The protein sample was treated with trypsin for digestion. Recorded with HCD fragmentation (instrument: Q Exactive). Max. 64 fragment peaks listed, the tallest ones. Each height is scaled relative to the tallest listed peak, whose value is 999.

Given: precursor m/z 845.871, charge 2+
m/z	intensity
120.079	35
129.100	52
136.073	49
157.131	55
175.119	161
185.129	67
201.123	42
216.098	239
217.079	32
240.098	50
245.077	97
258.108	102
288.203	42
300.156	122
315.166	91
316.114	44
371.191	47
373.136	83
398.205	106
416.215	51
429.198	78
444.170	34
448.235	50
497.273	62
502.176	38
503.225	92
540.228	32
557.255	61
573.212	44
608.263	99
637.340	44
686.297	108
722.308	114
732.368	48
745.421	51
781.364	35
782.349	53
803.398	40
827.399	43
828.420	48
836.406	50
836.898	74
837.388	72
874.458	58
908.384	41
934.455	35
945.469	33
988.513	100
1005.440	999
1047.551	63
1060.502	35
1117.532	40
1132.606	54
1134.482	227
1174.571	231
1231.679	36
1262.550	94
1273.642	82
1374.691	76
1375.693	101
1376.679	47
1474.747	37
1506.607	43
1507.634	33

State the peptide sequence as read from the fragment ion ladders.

The uncharged mass of the precursor at m/z 845.871 (2+) is 1689.727 Da.

Series: y; read from: C-terminus; start: water plus a proton (19.018):
y1 175.119: +156.101 = R
y2 288.203: +113.084 = L/I
y3 448.235: +160.032 = C(+57.02)
y4 608.263: +160.028 = C(+57.02)
y5 722.308: +114.045 = N
y6 908.384: +186.076 = W
y7 1005.440: +97.056 = P
y8 1134.482: +129.042 = E
y9 1262.550: +128.068 = Q
y11 1506.607: +244.057 = a gap (could be D + E, in either order)
MH+ - last y ion: 184.13 = a gap (could be A + L/I, in either order)

b series | from N-terminus | start H+ (1.007):
b2 185.129: +184.122 = a gap (could be A + L/I, in either order)
b3 300.156: +115.027 = D
b4 429.198: +129.042 = E
b5 557.255: +128.057 = Q
b6 686.297: +129.042 = E

Result: [184.122]DEQEPWNC[Carbamidomethyl]C[Carbamidomethyl]LR, incomplete where a mass is shown. L stands for leucine or isoleucine, which have the same mass.

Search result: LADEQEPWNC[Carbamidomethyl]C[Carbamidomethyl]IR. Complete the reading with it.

The gap of 184.122 is LA, calculated 184.121.
Calculated mass 1689.724 Da; observed 1689.727 Da.

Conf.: very high, 99%
Annotated peaks:
y1+ +R	175.119
y2+ +I	288.203
y3+ +C[Carbamidomethyl]	448.235
y4+ +C[Carbamidomethyl]	608.263
y5+ +N	722.308
y6+ +W	908.384
y7+ +P	1005.440
y7++	503.225
y8+ +E	1134.482
y9+ +Q	1262.550
y11+ +DE	1506.607
b2+ +LA	185.129
b3+ +D	300.156
b4+ +E	429.198
b5+ +Q	557.255
b6+ +E	686.297
b5-NH3+	540.228
a2+	157.131
int EQ-H2O	240.098
int DE	245.077
int EQ	258.108
int ADE	316.114
int DEQ	373.136
int ADEQ	444.170
int DEQE	502.176
Further peaks fit a co-eluting peptide: SQVTVGENEGIESALR, 2+, precursor 844.93. Ions: b2+ 216.098, b3+ 315.166, b4+ 416.215, y7+ 745.421, y8+ 874.458, y9+ 988.513, y11+ 1174.571, y12+ 1273.642, y13+ 1374.691